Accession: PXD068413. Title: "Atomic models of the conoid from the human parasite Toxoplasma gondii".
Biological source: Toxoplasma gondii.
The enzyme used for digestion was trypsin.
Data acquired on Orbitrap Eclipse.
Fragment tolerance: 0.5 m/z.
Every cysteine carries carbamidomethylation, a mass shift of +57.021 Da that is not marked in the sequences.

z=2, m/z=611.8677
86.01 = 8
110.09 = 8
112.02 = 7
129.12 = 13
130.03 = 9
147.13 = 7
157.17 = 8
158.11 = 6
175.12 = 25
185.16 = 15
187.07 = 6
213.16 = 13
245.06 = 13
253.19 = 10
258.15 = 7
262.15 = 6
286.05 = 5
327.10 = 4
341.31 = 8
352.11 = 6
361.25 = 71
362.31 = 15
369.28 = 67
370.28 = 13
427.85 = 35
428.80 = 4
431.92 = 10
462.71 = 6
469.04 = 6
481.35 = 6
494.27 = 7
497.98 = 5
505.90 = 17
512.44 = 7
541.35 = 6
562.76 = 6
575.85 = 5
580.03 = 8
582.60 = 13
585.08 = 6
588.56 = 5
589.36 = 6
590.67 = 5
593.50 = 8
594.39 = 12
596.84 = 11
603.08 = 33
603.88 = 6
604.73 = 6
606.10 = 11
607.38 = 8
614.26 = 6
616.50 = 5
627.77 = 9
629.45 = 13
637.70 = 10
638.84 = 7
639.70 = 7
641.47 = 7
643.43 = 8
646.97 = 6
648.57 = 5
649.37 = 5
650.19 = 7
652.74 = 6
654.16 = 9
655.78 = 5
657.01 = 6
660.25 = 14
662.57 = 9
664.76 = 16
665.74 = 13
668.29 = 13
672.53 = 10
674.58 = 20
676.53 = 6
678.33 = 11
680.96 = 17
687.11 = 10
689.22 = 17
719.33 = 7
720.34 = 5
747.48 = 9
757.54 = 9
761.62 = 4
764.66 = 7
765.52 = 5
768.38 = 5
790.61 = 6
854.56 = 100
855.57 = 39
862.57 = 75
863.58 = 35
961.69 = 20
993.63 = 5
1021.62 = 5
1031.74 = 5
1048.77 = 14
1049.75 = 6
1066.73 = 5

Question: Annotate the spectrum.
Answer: 157.17 (y1-H2O+); 175.12 (y1+); 185.16 (a2+); 213.16 (b2+); 245.06 (y2-NH3+); 262.15 (y2+); 341.31 (a3+); 361.25 (y3+); 362.31 (y3+ isotope); 369.28 (b3+); 370.28 (b3+ isotope); 427.85 (y8++); 431.92 (b8++); 505.90 (y9++); 589.36 (y5+); 603.08 (prec-H2O++); 616.50 (b6-H2O+); 643.43 (y6-NH3+); 660.25 (y6+); 747.48 (b7+); 757.54 (y7+); 854.56 (y8+); 855.57 (y8+ isotope); 862.57 (b8+); 863.58 (b8+ isotope); 961.69 (b9+); 993.63 (y9-NH3+); 1048.77 (b10+); 1049.75 (b10+ isotope)

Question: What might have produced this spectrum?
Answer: VLRPPALDVSR [high, 99%]

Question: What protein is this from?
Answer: Uncharacterized protein (TGME49_250820, A0A125YIE5), residues 22 to 32.

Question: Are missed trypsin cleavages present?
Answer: No site was missed.